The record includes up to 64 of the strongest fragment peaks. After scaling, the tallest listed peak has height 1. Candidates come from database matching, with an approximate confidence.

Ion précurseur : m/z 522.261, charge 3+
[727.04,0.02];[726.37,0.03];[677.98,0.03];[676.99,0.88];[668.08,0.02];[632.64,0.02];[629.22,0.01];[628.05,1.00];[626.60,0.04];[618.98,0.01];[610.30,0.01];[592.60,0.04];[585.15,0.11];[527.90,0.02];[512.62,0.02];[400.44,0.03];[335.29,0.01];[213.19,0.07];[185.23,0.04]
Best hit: IVAEQGAESRPLS(ph)K
Reliability: 0.60
Next best: IVAEQGAES(ph)RPLSK, 0.35
Same sequence; the site is what is uncertain.
Neutral mass: 1563.761 Da
Matched peaks (first sequence): {"185.23": "a2", "213.19": "b2", "527.90": "y10-H3PO4++", "592.60": "y11-H3PO4++", "626.60": "b12++", "628.05": "y12-H3PO4++", "676.99": "y12++", "726.37": "y13++"}

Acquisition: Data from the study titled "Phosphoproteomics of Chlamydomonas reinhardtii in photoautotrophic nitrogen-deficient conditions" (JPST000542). Conditions of this sample: organism: Chlamydomonas reinhardtii; material: cells; genotype: tar1-1 mutant; medium: photoautotrophic, nitrogen-deficient, air with 5% CO2. The proteins were cleaved with trypsin. Instrument: LTQ Orbitrap. Fragment masses are of low resolution, good to about 0.5 m/z.